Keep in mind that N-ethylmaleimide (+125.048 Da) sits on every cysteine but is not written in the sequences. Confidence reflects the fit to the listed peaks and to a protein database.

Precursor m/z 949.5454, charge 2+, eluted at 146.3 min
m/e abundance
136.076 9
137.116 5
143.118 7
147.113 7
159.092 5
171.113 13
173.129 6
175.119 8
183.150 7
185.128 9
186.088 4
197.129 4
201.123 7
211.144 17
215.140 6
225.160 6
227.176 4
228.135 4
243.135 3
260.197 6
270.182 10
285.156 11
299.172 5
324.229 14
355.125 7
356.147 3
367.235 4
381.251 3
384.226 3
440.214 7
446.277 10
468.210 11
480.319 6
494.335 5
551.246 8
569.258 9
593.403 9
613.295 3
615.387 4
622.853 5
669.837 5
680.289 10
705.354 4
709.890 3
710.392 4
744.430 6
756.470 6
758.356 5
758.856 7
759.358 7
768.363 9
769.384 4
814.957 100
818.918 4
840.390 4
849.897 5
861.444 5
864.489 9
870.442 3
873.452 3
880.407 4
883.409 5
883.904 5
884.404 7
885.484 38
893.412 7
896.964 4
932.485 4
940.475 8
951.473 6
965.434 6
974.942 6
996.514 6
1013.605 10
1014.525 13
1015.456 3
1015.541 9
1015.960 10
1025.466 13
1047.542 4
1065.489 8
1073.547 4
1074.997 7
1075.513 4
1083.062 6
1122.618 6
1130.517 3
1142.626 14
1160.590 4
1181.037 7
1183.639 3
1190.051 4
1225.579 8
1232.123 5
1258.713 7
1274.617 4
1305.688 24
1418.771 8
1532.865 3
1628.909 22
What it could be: {"GLVPLIYKEPGLGDWLK": "confident"}
Modifications: none; Monoisotopic mass: 1897.0713 Da; Precursor mass error: +2.6 ppm; Share of listed intensity explained: 51%; Cleavages seen: 11 of 16; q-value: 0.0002; Source protein: Pyruvate kinase (Pyk, O62619); Residues: 470-486; Measured neutral mass: 1897.076 Da; Order not fixed by the main ion series: G1-L2, P10-D14
Assigned peaks: immonium Y = 136.08 | a2+ = 143.12 | y1+ = 147.11 | immonium W = 159.09 | b2+ = 171.11 | PL-CO internal = 183.15 | VP internal = 197.13 | PL internal = 211.14 | LI internal = 227.18 | GLG internal = 228.14 | y2+ = 260.20 | b3+ = 270.18 | PLI internal = 324.23 | b4+ = 367.24 | PGLGD internal = 440.21 | y3+ = 446.28 | b5+ = 480.32 | b6+ = 593.40 | PLIYK internal = 615.39 | y12++ = 709.89 | y12++ 13C = 710.39 | PLIYKE internal = 744.43 | b7+ = 756.47 | y14++ = 814.96 | y15++ = 864.49 | y8+ = 885.48 | y9-H2O+ = 996.51 | b9+ = 1013.61 | y9+ = 1014.53 | y10+ = 1142.63 | y11+ = 1305.69 | y12+ = 1418.77 | y14+ = 1628.91

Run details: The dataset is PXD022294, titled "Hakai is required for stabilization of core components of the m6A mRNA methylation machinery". Material from Drosophila melanogaster was analysed. Recorded for this sample: strain: S2R+; material: cells; silac mix: Hakai knockdown (heavy) vs lacZ control knockdown (light), forward. For digestion, trypsin was used. Run on Q Exactive Plus, fragmented with HCD.